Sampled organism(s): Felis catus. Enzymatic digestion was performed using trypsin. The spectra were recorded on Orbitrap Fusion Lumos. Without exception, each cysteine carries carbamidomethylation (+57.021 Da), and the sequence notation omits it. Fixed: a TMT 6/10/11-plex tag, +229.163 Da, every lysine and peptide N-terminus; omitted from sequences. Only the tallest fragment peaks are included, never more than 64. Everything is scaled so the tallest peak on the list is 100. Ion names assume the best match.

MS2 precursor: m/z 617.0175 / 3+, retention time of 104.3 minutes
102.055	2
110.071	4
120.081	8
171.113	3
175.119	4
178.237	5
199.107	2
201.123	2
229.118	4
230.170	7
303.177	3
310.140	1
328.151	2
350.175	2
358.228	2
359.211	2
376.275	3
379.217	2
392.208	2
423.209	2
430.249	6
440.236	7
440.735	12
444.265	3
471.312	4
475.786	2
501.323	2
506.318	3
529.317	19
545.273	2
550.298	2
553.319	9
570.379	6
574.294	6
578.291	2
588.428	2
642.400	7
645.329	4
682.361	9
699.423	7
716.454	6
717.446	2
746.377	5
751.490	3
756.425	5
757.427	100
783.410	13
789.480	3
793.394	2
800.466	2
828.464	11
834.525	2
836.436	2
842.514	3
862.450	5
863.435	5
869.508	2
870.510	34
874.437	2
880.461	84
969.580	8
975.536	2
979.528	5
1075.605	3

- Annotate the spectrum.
  175.12 = y1 +R, 303.18 = y2 +Q, 440.24 = y3 +H, 553.32 = y4 +I, 682.36 = y5 +E, 783.41 = y6 +T, 392.21 = y6++, 880.46 = y7 +P, 440.74 = y7++, 979.53 = y8 +V, 359.21 = b1 +E, 430.25 = b2 +A, 529.32 = b3 +V, 642.40 = b4 +L, 757.43 = b5 +D, 870.51 = b6 +I, 969.58 = b7 +V, 423.21 = y3-NH3, 862.45 = y7-H2O, 863.44 = y7-NH3, 501.32 = a3, 842.51 = a6, 171.11 = int(AV), 199.11 = int(PT), 201.12 = int(LD-CO), 229.12 = int(LD), 310.14 = int(PTE-H2O), 328.15 = int(PTE), 578.29 = int(PTEIH), 102.06 = E immonium, 110.07 = H immonium, 230.17 = intact tag

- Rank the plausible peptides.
  * EAVLDIVPTEIHQR (high)
Likely also present: QLVEEFQTAGGVGER (3+), giving 471.31 = b2, 570.38 = b3, 574.29 = y6, 645.33 = y7, 699.42 = b4, 746.38 = y8, 828.46 = b5, 874.44 = y9, 975.54 = b6